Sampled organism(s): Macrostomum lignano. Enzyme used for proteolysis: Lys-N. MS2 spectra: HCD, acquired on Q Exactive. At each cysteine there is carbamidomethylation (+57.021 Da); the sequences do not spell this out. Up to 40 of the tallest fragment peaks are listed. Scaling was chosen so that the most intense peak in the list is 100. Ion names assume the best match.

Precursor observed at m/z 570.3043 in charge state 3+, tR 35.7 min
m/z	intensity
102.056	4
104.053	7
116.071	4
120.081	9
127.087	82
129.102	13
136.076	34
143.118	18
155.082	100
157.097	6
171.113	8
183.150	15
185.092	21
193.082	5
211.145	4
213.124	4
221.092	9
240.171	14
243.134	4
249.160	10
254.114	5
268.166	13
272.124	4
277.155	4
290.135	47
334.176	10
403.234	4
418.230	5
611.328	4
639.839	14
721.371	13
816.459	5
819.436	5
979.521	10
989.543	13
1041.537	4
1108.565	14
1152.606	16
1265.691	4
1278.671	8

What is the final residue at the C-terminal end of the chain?
Serine [S].

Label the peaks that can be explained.
y2+ at 193.082, y3+ at 290.135, y4+ at 418.230, y7+ at 816.459, y8+ at 979.521, y9+ at 1108.565, y10++ at 611.328, y11+ at 1278.671, y11++ at 639.839, y12++ at 721.371, b2+ at 155.082, b3+ at 268.166, y3-H2O+ at 272.124, a2+ at 127.087, a3+ at 240.171, GI-CO internal at 143.118, PS-CO internal at 157.097, GI internal at 171.113, PI-CO internal at 183.150, PS internal at 185.092, PI internal at 211.145, YG internal at 221.092, IE internal at 243.134, IY-CO internal at 249.160, IY internal at 277.155, IYG internal at 334.176, immonium E at 102.056, immonium Y at 136.076

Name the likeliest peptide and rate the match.
GPIYGIEYERIKPSS [confident]

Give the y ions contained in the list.
y2, y3, y4, y7, y8, y9, y10, y11 and y12.

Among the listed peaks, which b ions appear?
b2 and b3.